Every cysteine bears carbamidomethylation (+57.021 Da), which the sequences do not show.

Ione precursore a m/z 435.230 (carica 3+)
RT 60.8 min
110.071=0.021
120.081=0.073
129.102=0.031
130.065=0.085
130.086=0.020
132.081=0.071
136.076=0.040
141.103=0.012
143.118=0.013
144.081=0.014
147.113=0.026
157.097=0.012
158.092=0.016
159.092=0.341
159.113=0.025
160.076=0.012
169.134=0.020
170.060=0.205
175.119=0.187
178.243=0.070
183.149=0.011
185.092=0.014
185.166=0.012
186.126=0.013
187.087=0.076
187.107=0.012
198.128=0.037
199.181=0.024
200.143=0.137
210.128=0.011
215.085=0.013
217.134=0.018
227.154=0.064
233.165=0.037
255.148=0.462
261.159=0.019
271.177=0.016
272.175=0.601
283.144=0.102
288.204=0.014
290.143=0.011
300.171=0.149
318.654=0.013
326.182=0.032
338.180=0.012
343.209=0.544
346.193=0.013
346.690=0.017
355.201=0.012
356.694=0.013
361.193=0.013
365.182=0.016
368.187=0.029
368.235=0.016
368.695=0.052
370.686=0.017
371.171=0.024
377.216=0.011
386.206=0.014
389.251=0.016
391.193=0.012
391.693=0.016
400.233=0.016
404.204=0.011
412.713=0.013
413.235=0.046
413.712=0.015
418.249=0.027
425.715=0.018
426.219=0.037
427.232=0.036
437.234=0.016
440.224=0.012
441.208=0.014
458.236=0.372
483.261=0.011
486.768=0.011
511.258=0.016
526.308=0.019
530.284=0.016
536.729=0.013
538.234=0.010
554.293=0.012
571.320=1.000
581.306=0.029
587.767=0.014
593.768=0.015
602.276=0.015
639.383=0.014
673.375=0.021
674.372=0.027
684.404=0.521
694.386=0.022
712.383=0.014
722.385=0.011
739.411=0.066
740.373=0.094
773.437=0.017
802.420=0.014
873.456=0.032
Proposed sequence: FPSVAQ(deam)FHTLR - 0.90
Modified residues: deamidation on Q6 | Formula: C61H90N16O16 | Calculated monoisotopic mass: 1302.6721 Da | Share of listed intensity explained: 15% | Precursor neutral mass: 1302.668 Da | Order not fixed by the main ion series: none
Assignments: {"y(1)": 175.119, "y(2)": 288.204, "y(3)": 389.251, "y(4)": 526.308, "y(5)": 673.375, "y(6)": 802.420, "y(7)": 873.456, "y(7)(2+)": 437.234, "y(8)(2+)": 486.768, "y(9)(2+)": 530.284, "y(10)(3+)": 386.206, "y(1)-17": 158.092, "y(2)-17": 271.177, "y(3)-18(2+)": 186.126, "y(4)-17(2+)": 255.148, "a(2)": 217.134, "immonium H": 110.071, "immonium F": 120.081}

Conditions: Sample origin: Moorella thermoacetica ATCC 39073. Recorded for this sample: strain: ATCC 39073. Enzymatic digestion was performed using trypsin. Instrument: Orbitrap Fusion Lumos, HCD.